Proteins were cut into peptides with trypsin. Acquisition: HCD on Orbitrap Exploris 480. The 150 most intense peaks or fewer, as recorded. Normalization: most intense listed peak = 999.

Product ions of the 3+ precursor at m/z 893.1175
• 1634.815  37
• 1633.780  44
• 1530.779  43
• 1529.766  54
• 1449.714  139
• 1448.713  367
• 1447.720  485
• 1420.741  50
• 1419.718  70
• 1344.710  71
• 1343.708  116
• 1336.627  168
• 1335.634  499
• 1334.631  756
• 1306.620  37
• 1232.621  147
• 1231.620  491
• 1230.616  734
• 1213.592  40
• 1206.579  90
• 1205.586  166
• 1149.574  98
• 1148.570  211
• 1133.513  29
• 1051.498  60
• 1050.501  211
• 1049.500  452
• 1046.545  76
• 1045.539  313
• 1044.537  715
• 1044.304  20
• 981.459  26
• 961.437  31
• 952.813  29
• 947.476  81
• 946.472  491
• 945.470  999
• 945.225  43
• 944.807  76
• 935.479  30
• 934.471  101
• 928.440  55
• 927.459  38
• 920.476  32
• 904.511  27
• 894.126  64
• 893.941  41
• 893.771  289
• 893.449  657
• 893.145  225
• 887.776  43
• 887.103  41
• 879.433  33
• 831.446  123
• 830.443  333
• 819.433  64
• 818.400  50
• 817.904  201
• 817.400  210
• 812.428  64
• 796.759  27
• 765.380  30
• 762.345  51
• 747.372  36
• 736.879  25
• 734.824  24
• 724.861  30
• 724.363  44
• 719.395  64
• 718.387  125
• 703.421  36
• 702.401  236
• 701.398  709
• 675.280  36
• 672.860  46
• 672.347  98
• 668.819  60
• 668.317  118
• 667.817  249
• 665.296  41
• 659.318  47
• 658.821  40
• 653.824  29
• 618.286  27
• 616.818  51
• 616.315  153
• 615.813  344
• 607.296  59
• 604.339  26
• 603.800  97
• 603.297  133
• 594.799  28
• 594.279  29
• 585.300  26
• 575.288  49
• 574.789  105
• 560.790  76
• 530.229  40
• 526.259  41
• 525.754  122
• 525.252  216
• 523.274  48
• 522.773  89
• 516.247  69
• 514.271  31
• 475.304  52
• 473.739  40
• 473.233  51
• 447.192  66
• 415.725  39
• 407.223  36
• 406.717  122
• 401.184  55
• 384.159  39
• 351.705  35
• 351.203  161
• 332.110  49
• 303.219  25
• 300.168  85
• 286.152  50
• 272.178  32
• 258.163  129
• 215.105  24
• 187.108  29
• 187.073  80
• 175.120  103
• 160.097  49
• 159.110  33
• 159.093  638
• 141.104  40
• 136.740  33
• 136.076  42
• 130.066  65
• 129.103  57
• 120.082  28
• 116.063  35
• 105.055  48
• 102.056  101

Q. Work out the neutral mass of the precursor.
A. From (m/z − 1.00728) × 3 we get 2676.331 Da.

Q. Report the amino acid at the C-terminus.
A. Arginine (R).

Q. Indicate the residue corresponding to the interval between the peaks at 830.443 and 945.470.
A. The difference is 115.027, which corresponds to aspartate (D), residue mass 115.027.

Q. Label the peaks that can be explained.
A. E immonium = 102.056; Y immonium = 136.076; W immonium = 159.093; W immonium 13C = 160.097; y1+ = 175.120; int GE = 187.073; int DV-CO = 187.108; int DV = 215.105; y2+ = 303.219; int TDD = 332.110; y6++ = 351.203; y6++ 13C = 351.705; int WVD = 401.184; y7-H2O++ = 406.717; y7-H2O++ 13C = 407.223; y7++ = 415.725; y8++ = 473.233; y8++ 13C = 473.739; y4+ = 475.304; int IWVD = 514.271; b9-H2O++ = 516.247; y9++ = 522.773; y9++ 13C = 523.274; b9++ = 525.252; b9++ 13C = 525.754; b9++ 13C2 = 526.259; int WVDE = 530.229; b10++ = 574.789; b10++ 13C = 575.288; b11++ = 603.297; b11++ 13C = 603.800; y5+ = 604.339; y10-NH3++ = 607.296; y10++ = 615.813; y10++ 13C = 616.315; y10++ 13C2 = 616.818; b12-H2O++ = 658.821; b12-H2O++ 13C = 659.318; b12++ = 667.817; b12++ 13C = 668.317; b12++ 13C2 = 668.819; y11++ = 672.347; y6+ = 701.398; y6+ 13C = 702.401; b6+ = 718.387; b6+ 13C = 719.395; b13++ = 724.363; b13++ 13C = 724.861; y12++ = 736.879; y13++ = 765.380; y7-H2O+ = 812.428; b14++ = 817.400; b14++ 13C = 817.904; b14++ 13C2 = 818.400; b7+ = 819.433; y7+ = 830.443; y7+ 13C = 831.446; p-H2O+++ = 887.103; y8-H2O+ = 927.459; y8-NH3+ = 928.440; b8+ = 934.471; b8+ 13C = 935.479; y8+ = 945.470; y8+ 13C = 946.472; y8+ 13C2 = 947.476; y9+ = 1044.537; y9+ 13C = 1045.539; y9+ 13C2 = 1046.545; b9+ = 1049.500; b9+ 13C = 1050.501; b9+ 13C2 = 1051.498; b10+ = 1148.570; b10+ 13C = 1149.574; b11+ = 1205.586; b11+ 13C = 1206.579; y10-NH3+ = 1213.592; y10+ = 1230.616; y10+ 13C = 1231.620; y10+ 13C2 = 1232.621; b12+ = 1334.631; b12+ 13C = 1335.634; b12+ 13C2 = 1336.627; y11+ = 1343.708; y11+ 13C = 1344.710; a13+ = 1419.718; b13+ = 1447.720; b13+ 13C = 1448.713; b13+ 13C2 = 1449.714; y13+ = 1529.766; y13+ 13C = 1530.779; b14+ = 1633.780

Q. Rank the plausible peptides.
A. AVRDYLTDDVGEIWVDEPETAKR
Confidence: 0.99